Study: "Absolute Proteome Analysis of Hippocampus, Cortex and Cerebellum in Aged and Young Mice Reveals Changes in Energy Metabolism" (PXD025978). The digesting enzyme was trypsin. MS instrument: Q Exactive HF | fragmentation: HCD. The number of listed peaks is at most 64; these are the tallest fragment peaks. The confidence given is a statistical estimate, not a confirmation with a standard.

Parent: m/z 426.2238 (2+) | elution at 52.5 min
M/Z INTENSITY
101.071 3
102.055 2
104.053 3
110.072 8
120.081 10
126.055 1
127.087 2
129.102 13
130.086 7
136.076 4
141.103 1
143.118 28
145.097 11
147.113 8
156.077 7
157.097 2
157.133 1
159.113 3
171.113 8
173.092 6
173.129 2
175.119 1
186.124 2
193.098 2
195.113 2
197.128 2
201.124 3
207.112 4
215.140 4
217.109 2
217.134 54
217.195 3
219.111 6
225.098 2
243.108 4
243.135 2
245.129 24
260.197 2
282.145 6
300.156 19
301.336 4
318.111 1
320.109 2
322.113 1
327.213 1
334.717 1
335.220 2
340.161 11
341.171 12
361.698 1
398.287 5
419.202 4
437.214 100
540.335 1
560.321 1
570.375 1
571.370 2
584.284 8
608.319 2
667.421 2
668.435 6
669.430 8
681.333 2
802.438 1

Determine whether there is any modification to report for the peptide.
Negative.

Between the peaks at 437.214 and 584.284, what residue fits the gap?
Observed difference: 147.070. Matching residue: phenylalanine (F). Residue mass: 147.068.

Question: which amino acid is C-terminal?
Histidine, H.

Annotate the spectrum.
156.077 is y1; 243.108 is y2; 340.161 is y3; 437.214 is y4; 219.111 is y4++; 584.284 is y5; 681.333 is y6; 341.171 is y6++; 171.113 is b2; 225.098 is y2-H2O; 419.202 is y4-H2O; 143.118 is a2; 195.113 is int(PP); 197.128 is int(VP); 217.134 is int(PF-CO); 245.129 is int(PF); 282.145 is int(PPS); 110.072 is immonium H; 120.081 is immonium F

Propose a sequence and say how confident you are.
AVPFPPSH
P(correct): 99%

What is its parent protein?
Protein phosphatase 3 catalytic subunit alpha (Ppp3ca, P63328), residues 20 to 27.

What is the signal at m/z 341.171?
What appears at m/z 341.171 is y6++, namely the last 6 residues (PFPPSH), charge 2+.

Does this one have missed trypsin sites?
Missed cleavages: none.

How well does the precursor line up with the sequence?
The calculated value is m/z 426.2241, and the resulting error is -0.8 ppm.